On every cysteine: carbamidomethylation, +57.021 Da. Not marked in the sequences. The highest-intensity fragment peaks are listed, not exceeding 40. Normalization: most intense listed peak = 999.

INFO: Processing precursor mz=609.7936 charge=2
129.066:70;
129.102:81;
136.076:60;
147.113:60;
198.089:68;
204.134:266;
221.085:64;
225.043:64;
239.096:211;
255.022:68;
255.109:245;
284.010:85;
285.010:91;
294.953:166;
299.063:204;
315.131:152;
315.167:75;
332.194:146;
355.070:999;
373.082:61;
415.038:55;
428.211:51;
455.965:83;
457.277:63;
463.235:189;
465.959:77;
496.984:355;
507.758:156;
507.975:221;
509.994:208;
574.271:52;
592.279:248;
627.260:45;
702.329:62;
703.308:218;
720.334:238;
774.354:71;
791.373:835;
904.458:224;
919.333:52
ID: [Acetyl]-GSQLAQEMQGK
Confidence: 0.99
Next best: nothing close
Mods: acetylation on the N-terminus
Mass error: +1.3 ppm
Matched intensity: 46%
Bond coverage: 8 of 10
Organism: Homo sapiens
Measured neutral mass: 1217.573 Da
Peak identities:
791.373: y7
204.134: y2
592.279: y5
720.334: y6
904.458: y8
703.308: y6-NH3
463.235: y4
507.758: y9-H2O(2+)
315.131: b3
332.194: y3
129.102: y1-H2O
315.167: y3-NH3
774.354: y7-NH3
702.329: y6-H2O
147.113: y1
574.271: y5-H2O
428.211: b4

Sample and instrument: The sample under study is from Homo sapiens. Digestion enzyme: trypsin. The peptide ions were fragmented by HCD.